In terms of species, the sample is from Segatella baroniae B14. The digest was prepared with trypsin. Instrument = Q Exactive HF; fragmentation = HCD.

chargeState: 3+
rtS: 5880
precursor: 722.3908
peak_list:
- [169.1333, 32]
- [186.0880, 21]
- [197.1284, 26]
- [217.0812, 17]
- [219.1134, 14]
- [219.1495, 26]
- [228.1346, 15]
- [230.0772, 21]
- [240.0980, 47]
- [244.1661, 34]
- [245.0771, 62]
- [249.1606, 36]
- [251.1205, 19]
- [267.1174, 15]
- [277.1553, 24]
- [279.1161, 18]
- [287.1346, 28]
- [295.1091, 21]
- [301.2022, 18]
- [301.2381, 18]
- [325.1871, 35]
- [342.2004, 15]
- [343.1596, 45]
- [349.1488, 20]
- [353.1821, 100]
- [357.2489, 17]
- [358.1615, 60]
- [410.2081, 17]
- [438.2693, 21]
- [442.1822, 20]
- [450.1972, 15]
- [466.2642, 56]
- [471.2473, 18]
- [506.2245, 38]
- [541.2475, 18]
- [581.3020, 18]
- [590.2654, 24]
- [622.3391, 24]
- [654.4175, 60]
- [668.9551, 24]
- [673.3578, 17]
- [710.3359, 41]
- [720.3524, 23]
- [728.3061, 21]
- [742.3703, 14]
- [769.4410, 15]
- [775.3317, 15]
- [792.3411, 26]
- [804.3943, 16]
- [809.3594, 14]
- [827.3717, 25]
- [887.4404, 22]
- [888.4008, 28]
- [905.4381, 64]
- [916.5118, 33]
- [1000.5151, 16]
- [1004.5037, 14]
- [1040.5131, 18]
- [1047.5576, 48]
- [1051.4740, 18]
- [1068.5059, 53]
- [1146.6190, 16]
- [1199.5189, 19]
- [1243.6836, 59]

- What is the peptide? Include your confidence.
  (-17.03)-QQLIDELVPVMFDPTVLPK
Est. probability: 0.99

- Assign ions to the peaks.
  y2 (244.1661); y3 (357.2489); y6 (654.4175); y7 (769.4410); y8 (916.5118); y9 (1047.5576); y10 (1146.6190); y11 (1243.6836); y11^2 (622.3391); b2 (240.0980); b3 (353.1821); b4 (466.2642); b5 (581.3020); b6 (710.3359); a3 (325.1871); a4 (438.2693); int(LID) (342.2004); int(IDE) (358.1615); int(LIDE) (471.2473); int(PVMFD) (590.2654)

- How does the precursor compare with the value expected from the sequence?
  m/z calculated: 722.3903. Resulting error: +0.7 ppm.

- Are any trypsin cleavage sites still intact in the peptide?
  Zero.